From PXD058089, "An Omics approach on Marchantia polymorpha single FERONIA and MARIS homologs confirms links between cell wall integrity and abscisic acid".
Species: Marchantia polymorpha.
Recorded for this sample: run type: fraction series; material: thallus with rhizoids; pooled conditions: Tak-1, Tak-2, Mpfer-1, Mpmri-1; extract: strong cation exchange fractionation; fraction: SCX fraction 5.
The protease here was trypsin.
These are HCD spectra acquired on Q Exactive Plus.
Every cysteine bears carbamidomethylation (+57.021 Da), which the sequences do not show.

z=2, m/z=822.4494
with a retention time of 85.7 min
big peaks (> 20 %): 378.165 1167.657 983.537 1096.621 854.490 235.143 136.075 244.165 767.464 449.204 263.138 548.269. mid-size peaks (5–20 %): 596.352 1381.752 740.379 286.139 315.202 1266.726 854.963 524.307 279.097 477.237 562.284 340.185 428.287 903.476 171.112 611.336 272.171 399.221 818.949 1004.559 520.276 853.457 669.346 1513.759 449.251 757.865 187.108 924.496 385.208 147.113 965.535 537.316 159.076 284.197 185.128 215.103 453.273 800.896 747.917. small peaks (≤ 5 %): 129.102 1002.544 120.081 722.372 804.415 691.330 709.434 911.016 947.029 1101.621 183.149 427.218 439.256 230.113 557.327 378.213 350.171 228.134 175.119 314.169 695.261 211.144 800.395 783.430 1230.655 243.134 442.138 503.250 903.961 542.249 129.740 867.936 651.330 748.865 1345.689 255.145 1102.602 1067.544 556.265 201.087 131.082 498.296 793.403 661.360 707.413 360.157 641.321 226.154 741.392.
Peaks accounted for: y1 = 147.113; y2 = 244.165; y3 = 315.202; y4 = 428.287; y5 = 557.327; y7 = 767.464; y8 = 854.490; y9 = 983.537; y10 = 1096.621; y11 = 1167.657; y12 = 1266.726; y13 = 1381.752; b2 = 263.138; b3 = 378.165; b4 = 477.237; b5 = 548.269; y1-H2O = 129.102; y2-H2O = 226.154; y9-H2O = 965.535; b3-H2O = 360.157; a2 = 235.143; a3 = 350.171; a5 = 520.276; int. VA = 171.112; int. PL-CO = 183.149; int. AI = 185.128; int. DV-CO = 187.108; int. PL = 211.144; int. DV = 215.103; int. IE = 243.134; int. YD = 279.097; int. VAI = 284.197; int. DVA = 286.139; int. AIE = 314.169; int. PLE = 340.185; int. DVAI = 399.221; int. IESP = 427.218; int. YDVA = 449.204; int. PLEL = 453.273; int. PLELA = 524.307; imm(Y) = 136.075
Assignment: VYDVAIESPLELAPK 99%
Mods: none; Theoretical neutral mass: 1642.8818 Da; Share of listed intensity explained: 70%; Bonds covered: 12 of 14; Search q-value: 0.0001; Neutral mass: 1642.884 Da; Order taken from the database: V1-Y2, P9-L10